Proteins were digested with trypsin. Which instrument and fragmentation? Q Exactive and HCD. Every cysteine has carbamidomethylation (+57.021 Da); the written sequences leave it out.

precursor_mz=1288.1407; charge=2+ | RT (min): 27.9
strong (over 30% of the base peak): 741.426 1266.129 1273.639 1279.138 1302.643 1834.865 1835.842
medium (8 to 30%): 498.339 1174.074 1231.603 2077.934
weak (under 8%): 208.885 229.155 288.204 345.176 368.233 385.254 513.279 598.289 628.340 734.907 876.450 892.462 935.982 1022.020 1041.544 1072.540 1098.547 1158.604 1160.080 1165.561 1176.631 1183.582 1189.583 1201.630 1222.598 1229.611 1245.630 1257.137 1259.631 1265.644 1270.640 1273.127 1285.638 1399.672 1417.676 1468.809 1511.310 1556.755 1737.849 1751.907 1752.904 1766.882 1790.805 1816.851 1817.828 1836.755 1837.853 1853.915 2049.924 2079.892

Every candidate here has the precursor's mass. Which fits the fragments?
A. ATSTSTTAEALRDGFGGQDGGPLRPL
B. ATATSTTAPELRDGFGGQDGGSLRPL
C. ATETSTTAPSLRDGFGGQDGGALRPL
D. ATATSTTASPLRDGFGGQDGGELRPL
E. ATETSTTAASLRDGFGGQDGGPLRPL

Select D (ATATSTTASPLRDGFGGQDGGELRPL). Matched b and y ions by option: 8 for A, 10 for B, 6 for C, 20 for D and 7 for E.

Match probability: 0.99
Peak assignments: y2 at 229.155 | y3 at 385.254 | y4 at 498.339 | y7 at 741.426 | y10 at 1041.544 | y11 at 1098.547 | y12 at 1245.630 | y13 at 1302.643 | y14 at 1417.676 | y17++ at 892.462 | y18++ at 935.982 | y20++ at 1022.020 | y21++ at 1072.540 | b4 at 345.176 | b12 at 1158.604 | b13 at 1273.639 | b19 at 1834.865 | b22 at 2077.934 | b24++ at 1174.074 | b25++ at 1222.598 | y3-NH3 at 368.233 | y13-NH3 at 1285.638 | y14-H2O at 1399.672 | y15-NH3 at 1556.755 | y17-NH3 at 1766.882 | y18-NH3 at 1853.915 | b19-H2O at 1816.851 | b19-NH3 at 1817.828 | b24-NH3++ at 1165.561 | precursor-H2O++ at 1279.138